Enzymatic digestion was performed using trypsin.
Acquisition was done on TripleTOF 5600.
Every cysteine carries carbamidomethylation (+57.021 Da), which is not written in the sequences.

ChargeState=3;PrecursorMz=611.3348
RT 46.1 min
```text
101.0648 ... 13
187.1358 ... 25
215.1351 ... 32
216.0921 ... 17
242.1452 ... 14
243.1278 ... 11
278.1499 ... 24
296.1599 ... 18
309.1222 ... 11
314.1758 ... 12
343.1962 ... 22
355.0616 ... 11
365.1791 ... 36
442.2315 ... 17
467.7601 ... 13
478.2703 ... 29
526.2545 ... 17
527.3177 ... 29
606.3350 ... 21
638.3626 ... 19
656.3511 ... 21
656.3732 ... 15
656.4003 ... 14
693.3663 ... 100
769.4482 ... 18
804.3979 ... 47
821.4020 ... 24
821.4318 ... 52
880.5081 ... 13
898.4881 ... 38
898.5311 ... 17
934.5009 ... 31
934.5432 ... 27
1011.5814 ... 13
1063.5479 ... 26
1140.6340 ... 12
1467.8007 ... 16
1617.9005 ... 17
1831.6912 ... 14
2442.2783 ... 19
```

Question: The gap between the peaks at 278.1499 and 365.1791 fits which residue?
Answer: Peak-to-peak difference 87.0292; matches serine (S), residue mass 87.0320.

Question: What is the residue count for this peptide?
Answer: Residue count: 16.

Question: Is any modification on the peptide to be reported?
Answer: No reportable modification.

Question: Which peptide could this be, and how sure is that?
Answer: TLQALEIELQSQLSMK
Conf.: 0.99

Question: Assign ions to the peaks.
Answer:
mz,ion
693.3663,y6
821.4318,y7
804.3979,y7-NH3
898.4881,b8
365.1791,y3
215.1351,b2
934.5009,y8
478.2703,y4
527.3177,b5
1063.5479,y9
278.1499,y2
343.1962,b3
606.3350,y5
656.3511,b6
638.3626,b6-H2O
769.4482,b7
442.2315,int(QALE)
1467.8007,b13
467.7601,y8++
1011.5814,b9

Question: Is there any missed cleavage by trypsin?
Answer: No missed sites.

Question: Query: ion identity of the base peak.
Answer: Ion: y6. m/z: 693.3663. Corresponds to the last 6 residues (SQLSMK), charge 1+.